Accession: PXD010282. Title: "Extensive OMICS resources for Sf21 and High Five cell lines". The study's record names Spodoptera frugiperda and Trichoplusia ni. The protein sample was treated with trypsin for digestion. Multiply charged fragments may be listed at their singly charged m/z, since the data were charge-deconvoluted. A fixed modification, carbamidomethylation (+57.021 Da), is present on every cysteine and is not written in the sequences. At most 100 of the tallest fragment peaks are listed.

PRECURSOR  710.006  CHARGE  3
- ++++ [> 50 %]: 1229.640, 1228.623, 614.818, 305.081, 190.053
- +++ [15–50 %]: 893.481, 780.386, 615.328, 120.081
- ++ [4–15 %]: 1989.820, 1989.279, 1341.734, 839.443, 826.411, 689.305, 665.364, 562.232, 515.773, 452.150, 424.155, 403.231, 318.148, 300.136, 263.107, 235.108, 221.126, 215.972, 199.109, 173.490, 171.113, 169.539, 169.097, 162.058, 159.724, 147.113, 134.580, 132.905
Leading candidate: (+42.01)-M(+15.99)DFFTSIPTHIDYVGQAK (prob. 99%)
Modified residues: acetylation on the N-terminus and oxidation on M1 | Backbone bonds with an ion: 11 of 17 | Order taken from the database: F4-S6, P8-T9, Y13-V14, G15-A17
What each peak is:
147.113	y1
403.231	y4
665.364	y6
780.386	y7
893.481	y8
515.773	y9 2+
1228.623	y11
614.818	y11 2+
1341.734	y12
190.053	b1
305.081	b2
452.150	b3
162.058	a1
424.155	a3
171.113	int(PT-CO)
199.109	int(PT)
120.081	Imm-F